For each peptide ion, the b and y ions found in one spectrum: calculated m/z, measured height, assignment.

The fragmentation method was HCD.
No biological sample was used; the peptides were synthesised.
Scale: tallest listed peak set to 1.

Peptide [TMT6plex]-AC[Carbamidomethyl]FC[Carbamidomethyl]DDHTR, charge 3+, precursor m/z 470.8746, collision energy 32
```
175.1190 : 0.390 (y1);
207.1164 : 0.170 (y3(2+));
264.6299 : 0.120 (y4(2+));
276.1666 : 0.220 (y2);
301.2073 : 0.140 (b1);
322.1433 : 0.100 (y5(2+));
413.2256 : 0.400 (y3);
461.2380 : 1.000 (b2);
528.2525 : 0.270 (y4);
608.3064 : 0.370 (b3);
643.2794 : 0.480 (y5);
803.3101 : 0.150 (y6);
883.3640 : 0.120 (b5);
998.3909 : 0.120 (b6)
```

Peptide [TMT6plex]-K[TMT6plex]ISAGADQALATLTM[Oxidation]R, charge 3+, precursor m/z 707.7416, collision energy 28
```
175.1190 : 0.032 (y1);
394.2757 : 0.032 (b3(2+));
429.7943 : 0.065 (b4(2+));
458.3050 : 0.032 (b5(2+));
493.8236 : 0.065 (b6(2+));
551.3370 : 0.323 (b7(2+));
615.3663 : 0.194 (b8(2+));
637.3338 : 0.065 (y5);
650.8849 : 0.290 (b9(2+));
707.4269 : 1.000 (b10(2+));
742.9455 : 0.097 (b11(2+));
793.4693 : 0.032 (b12(2+));
821.4550 : 0.065 (y7);
1020.5507 : 0.032 (y9)
```

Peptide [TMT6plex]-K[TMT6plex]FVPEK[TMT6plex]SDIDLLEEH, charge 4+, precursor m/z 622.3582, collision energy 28
```
156.0768 : 1.000 (y1);
285.1194 : 0.280 (y2);
294.2177 : 0.050 (b1(2+));
367.7519 : 0.100 (b2(2+));
414.1619 : 0.090 (y3);
417.2861 : 0.550 (b3(2+));
472.9776 : 0.020 (b6(3+));
501.9883 : 0.020 (b7(3+));
527.2460 : 0.030 (y4);
530.3338 : 0.050 (b5(2+));
540.3306 : 0.560 (b8(3+));
578.0253 : 0.060 (b9(3+));
616.3676 : 0.960 (b10(3+));
640.3301 : 0.100 (y5);
654.0623 : 0.590 (b11(3+));
691.7570 : 0.460 (b12(3+));
714.3826 : 0.020 (y10(2+));
734.7711 : 0.820 (b13(3+));
777.7853 : 0.780 (b14(3+));
809.9922 : 0.020 (b8(2+));
827.4303 : 0.170 (y12(2+));
833.5649 : 0.020 (b3);
866.5342 : 0.010 (b9(2+));
868.4411 : 0.060 (y7);
876.9645 : 0.010 (y13(2+));
924.0477 : 0.060 (b10(2+));
950.4987 : 0.020 (y14(2+));
980.5897 : 0.070 (b11(2+));
1037.1318 : 0.030 (b12(2+))
```

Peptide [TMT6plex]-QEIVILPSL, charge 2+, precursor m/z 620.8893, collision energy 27
```
219.1339 : 0.060 (y2);
316.1867 : 1.000 (y3);
429.2708 : 0.090 (y4);
487.2714 : 0.010 (b2);
600.3555 : 0.060 (b3);
699.4238 : 0.230 (b4);
812.5079 : 0.480 (b5);
925.5920 : 0.900 (b6)
```

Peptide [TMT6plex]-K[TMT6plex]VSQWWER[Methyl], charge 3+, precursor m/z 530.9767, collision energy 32
```
189.1346 : 1.000 (y1);
294.2177 : 0.260 (b1(2+));
318.1772 : 0.040 (y2);
343.7519 : 0.220 (b2(2+));
387.2679 : 0.230 (b3(2+));
451.2972 : 0.370 (b4(2+));
504.2565 : 0.110 (y3);
544.3369 : 0.680 (b5(2+));
587.4281 : 0.040 (b1);
637.3765 : 0.350 (b6(2+));
690.3358 : 0.130 (y4);
701.8978 : 0.640 (b7(2+));
818.3944 : 0.050 (y5);
901.5871 : 0.030 (b4);
905.4265 : 0.120 (y6);
1004.4948 : 0.070 (y7);
1087.6664 : 0.020 (b5)
```

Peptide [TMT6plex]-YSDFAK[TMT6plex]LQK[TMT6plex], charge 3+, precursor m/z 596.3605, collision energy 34
```
376.2757 : 0.300 (y1);
393.2336 : 0.230 (b1);
480.2656 : 0.060 (b2);
487.8418 : 0.140 (y4(2+));
504.3343 : 0.240 (y2);
523.3604 : 0.130 (y5(2+));
585.8316 : 0.320 (b6(2+));
595.2925 : 0.640 (b3);
596.8945 : 1.000 (y6(2+));
617.4184 : 0.200 (y3);
642.3737 : 0.140 (b7(2+));
654.4080 : 0.090 (y7(2+));
697.9240 : 0.250 (y8(2+));
706.4030 : 0.120 (b8(2+));
742.3609 : 0.040 (b4);
813.3980 : 0.040 (b5);
974.6763 : 0.010 (y4)
```

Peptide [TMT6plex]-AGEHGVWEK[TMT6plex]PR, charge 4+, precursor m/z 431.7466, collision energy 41
```
175.1190 : 0.180 (y1);
272.1717 : 0.130 (y2);
301.2073 : 0.150 (b1);
312.6688 : 0.410 (b4(2+));
315.2184 : 0.090 (y3(2+));
341.1795 : 0.170 (b5(2+));
358.2288 : 0.350 (b2);
379.7397 : 0.050 (y4(2+));
390.7137 : 0.020 (b6(2+));
413.2383 : 0.030 (y8(3+));
472.7794 : 0.220 (y5(2+));
487.2714 : 1.000 (b3);
522.3136 : 0.070 (y6(2+));
550.8243 : 0.250 (y7(2+));
619.3538 : 0.020 (y8(2+));
624.3303 : 0.030 (b4);
629.4296 : 0.020 (y3);
681.3517 : 0.050 (b5);
712.3858 : 0.010 (y10(2+));
758.4722 : 0.030 (y4)
```

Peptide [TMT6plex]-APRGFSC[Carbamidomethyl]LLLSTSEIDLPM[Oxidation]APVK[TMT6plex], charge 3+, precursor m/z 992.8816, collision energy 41
```
286.7021 : 0.050 (y3(2+));
301.2073 : 0.080 (b1);
376.2757 : 0.420 (y1);
444.2647 : 0.050 (y6(2+));
475.3441 : 0.100 (y2);
503.2605 : 0.140 (b7(2+));
554.3612 : 0.040 (b3);
559.8026 : 0.320 (b8(2+));
572.3969 : 1.000 (y3);
616.3446 : 0.580 (b9(2+));
643.4340 : 0.440 (y4);
672.8866 : 0.380 (b10(2+));
716.4026 : 0.220 (b11(2+));
766.9265 : 0.060 (b12(2+));
790.4694 : 0.040 (y5);
810.4425 : 0.100 (b13(2+));
845.4831 : 0.010 (b6);
874.9637 : 0.140 (b14(2+));
887.5222 : 0.140 (y6);
931.5058 : 0.030 (b15(2+));
989.0193 : 0.220 (b16(2+));
1000.6063 : 0.010 (y7);
1005.5137 : 0.040 (b7);
1045.5613 : 0.020 (b17(2+));
1115.6332 : 0.010 (y8);
1118.5978 : 0.110 (b8);
1231.6819 : 0.140 (b9);
1344.7660 : 0.070 (b10);
1431.7980 : 0.040 (b11);
1748.9203 : 0.040 (b14);
1977.0312 : 0.070 (b16)
```

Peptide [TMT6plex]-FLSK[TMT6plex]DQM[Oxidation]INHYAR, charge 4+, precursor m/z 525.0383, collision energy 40
```
175.1190 : 0.250 (y1);
246.1561 : 0.070 (y2);
273.6428 : 0.050 (y4(2+));
330.6642 : 0.020 (y5(2+));
377.2386 : 0.100 (b1);
409.2194 : 0.170 (y3);
467.8099 : 0.150 (b4(2+));
490.3227 : 0.060 (b2);
525.3234 : 1.000 (b5(2+));
546.2783 : 0.160 (y4);
577.3547 : 0.030 (b3);
589.3527 : 0.340 (b6(2+));
660.3212 : 0.160 (y5);
662.8704 : 0.050 (b7(2+));
773.4053 : 0.050 (y6);
776.4339 : 0.020 (b9(2+))
```

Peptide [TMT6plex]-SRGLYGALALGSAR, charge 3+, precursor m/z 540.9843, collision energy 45
```
175.1190 : 1.000 (y1);
237.1553 : 0.180 (b2(2+));
246.1561 : 0.090 (y2);
265.6660 : 0.110 (b3(2+));
317.2022 : 0.100 (b1);
322.2081 : 0.050 (b4(2+));
333.1881 : 0.070 (y3);
390.2096 : 0.570 (y4);
403.7397 : 0.090 (b5(2+));
432.2505 : 0.320 (b6(2+));
467.7690 : 0.610 (b7(2+));
473.3033 : 0.050 (b2);
503.2936 : 0.520 (y5);
524.3110 : 0.760 (b8(2+));
530.3248 : 0.150 (b3);
559.8296 : 0.520 (b9(2+));
574.3307 : 0.710 (y6);
616.3716 : 0.050 (b10(2+));
643.4089 : 0.050 (b4);
644.8824 : 0.090 (b11(2+));
687.4148 : 0.280 (y7);
758.4519 : 0.100 (y8);
806.4722 : 0.050 (b5);
815.4734 : 0.320 (y9);
863.4937 : 0.250 (b6);
934.5308 : 0.410 (b7);
978.5367 : 0.150 (y10);
1047.6149 : 0.150 (b8);
1118.6520 : 0.130 (b9);
1148.6422 : 0.100 (y12)
```

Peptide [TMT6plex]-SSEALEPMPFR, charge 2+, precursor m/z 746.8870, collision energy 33
```
175.1190 : 0.310 (y1);
317.2022 : 0.150 (b1);
322.1874 : 0.010 (y2);
404.2343 : 0.070 (b2);
419.2401 : 0.150 (y3);
533.2769 : 0.200 (b3);
604.3140 : 0.260 (b4);
647.3334 : 1.000 (y5);
717.3980 : 0.340 (b5);
776.3760 : 0.050 (y6);
846.4406 : 0.810 (b6);
889.4600 : 0.040 (y7);
943.4934 : 0.070 (b7);
960.4971 : 0.110 (y8);
1074.5339 : 0.180 (b8);
1089.5398 : 0.040 (y9);
1176.5718 : 0.070 (y10);
1318.6550 : 0.050 (b10)
```

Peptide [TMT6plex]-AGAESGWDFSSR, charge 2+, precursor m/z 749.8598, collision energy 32
```
175.1190 : 0.170 (y1);
262.1510 : 0.040 (y2);
301.2073 : 0.180 (b1);
349.1830 : 0.050 (y3);
358.2288 : 0.080 (b2);
429.2659 : 0.110 (b3);
496.2514 : 1.000 (y4);
558.3085 : 0.240 (b4);
611.2784 : 0.040 (y5);
645.3405 : 0.100 (b5);
702.3620 : 0.170 (b6);
797.3577 : 0.010 (y6);
854.3792 : 0.050 (y7);
888.4413 : 0.100 (b7);
941.4112 : 0.200 (y8);
1003.4683 : 0.880 (b8);
1070.4537 : 0.070 (y9);
1141.4908 : 0.050 (y10);
1150.5366 : 0.100 (b9);
1198.5123 : 0.230 (y11);
1237.5687 : 0.060 (b10);
1324.6007 : 0.080 (b11)
```

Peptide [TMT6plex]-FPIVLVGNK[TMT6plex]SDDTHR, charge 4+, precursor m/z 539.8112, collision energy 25
```
175.1190 : 0.020 (y1);
377.2386 : 0.070 (b1);
401.2090 : 0.010 (y8(3+));
413.2256 : 0.030 (y3);
420.2161 : 0.030 (y9(3+));
453.2389 : 0.140 (y10(3+));
474.2914 : 0.010 (b2);
490.9336 : 0.140 (y11(3+));
523.9564 : 0.040 (y12(3+));
528.2525 : 0.030 (y4);
544.2883 : 0.030 (y7(2+));
587.3754 : 0.340 (b3);
601.3098 : 0.150 (y8(2+));
629.8205 : 1.000 (y9(2+));
643.2794 : 0.010 (y5);
679.3547 : 0.600 (y10(2+));
686.4438 : 0.530 (b4);
713.9630 : 0.010 (b9(2+));
730.3115 : 0.060 (y6);
735.8967 : 0.440 (y11(2+));
785.4310 : 0.100 (y12(2+));
799.5280 : 0.300 (b5)
```

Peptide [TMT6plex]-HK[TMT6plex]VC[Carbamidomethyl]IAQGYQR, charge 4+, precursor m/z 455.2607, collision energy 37
```
175.1190 : 0.190 (y1);
184.1182 : 0.140 (b1(2+));
242.1672 : 0.040 (b2(3+));
275.1900 : 0.040 (b3(3+));
303.1775 : 0.080 (y2);
328.5335 : 0.100 (b4(3+));
362.7471 : 0.610 (b2(2+));
366.2282 : 0.010 (b5(3+));
367.2291 : 0.060 (b1);
412.2813 : 0.770 (b3(2+));
466.2408 : 0.060 (y3);
492.2967 : 1.000 (b4(2+));
523.2623 : 0.450 (y4);
548.8387 : 0.220 (b5(2+));
584.3572 : 0.120 (b6(2+));
651.3209 : 0.350 (y5);
722.3580 : 0.190 (y6);
835.4421 : 0.020 (y7)
```